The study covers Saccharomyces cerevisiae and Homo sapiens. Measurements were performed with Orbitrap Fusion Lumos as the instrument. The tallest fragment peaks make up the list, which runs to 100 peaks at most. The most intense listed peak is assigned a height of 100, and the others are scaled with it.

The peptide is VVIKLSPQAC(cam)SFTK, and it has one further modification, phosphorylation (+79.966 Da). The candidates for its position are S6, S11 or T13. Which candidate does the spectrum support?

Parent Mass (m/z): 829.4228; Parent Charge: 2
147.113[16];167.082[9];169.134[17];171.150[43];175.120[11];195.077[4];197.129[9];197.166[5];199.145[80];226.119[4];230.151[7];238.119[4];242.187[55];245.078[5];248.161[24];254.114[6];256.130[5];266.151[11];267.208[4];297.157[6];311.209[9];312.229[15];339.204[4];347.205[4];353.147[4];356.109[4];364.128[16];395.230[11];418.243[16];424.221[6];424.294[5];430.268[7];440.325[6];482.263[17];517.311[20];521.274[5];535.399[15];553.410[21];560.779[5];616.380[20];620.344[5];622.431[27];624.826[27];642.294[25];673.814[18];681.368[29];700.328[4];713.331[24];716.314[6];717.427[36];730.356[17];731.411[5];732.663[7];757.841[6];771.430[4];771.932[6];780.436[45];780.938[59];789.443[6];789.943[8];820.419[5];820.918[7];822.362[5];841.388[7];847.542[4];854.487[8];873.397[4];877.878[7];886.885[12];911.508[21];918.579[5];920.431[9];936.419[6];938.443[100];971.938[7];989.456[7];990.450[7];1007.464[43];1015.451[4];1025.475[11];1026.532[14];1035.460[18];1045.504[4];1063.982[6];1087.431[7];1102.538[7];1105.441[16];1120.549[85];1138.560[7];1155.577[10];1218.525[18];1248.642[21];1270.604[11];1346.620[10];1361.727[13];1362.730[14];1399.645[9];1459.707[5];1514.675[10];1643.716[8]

The modified site is S6, giving VVIKLS(ph)PQAC(cam)SFTK. The evidence from y5 at 642.294, y6 at 713.331 and y8 at 938.443 fits S6 and not S11. The ions y2 at 248.161, y5 at 642.294 and y8 at 938.443 fit S6 and not T13.

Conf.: 99%
Matched peaks: 147.113 y1; 171.150 a2; 199.145 b2; 226.119 PQ internal; 230.151 y2-H2O; 242.187 IK internal; 248.161 y2; 297.157 PQA internal; 312.229 b3; 395.230 y3; 440.325 b4; 482.263 y4; 535.399 b5-H2O; 553.410 b5; 560.779 y10-H3PO4²⁺; 622.431 b6-H3PO4; 624.826 y11-H3PO4²⁺; 642.294 y5; 673.814 y11²⁺; 681.368 y12-H3PO4²⁺; 713.331 y6; 730.356 y12²⁺; 780.436 parent-H3PO4²⁺; 780.938 parent-H3PO4²⁺ iso1; 820.419 parent-H2O²⁺; 820.918 parent-NH3²⁺; 841.388 y7; 847.542 b8-H3PO4; 918.579 b9-H3PO4; 920.431 y8-H2O; 938.443 y8; 1007.464 y9-H3PO4; 1087.431 y9-H2O; 1105.441 y9; 1120.549 y10-H3PO4; 1218.525 y10; 1248.642 y11-H3PO4; 1346.620 y11; 1361.727 y12-H3PO4; 1362.730 y12-H3PO4 iso1; 1459.707 y12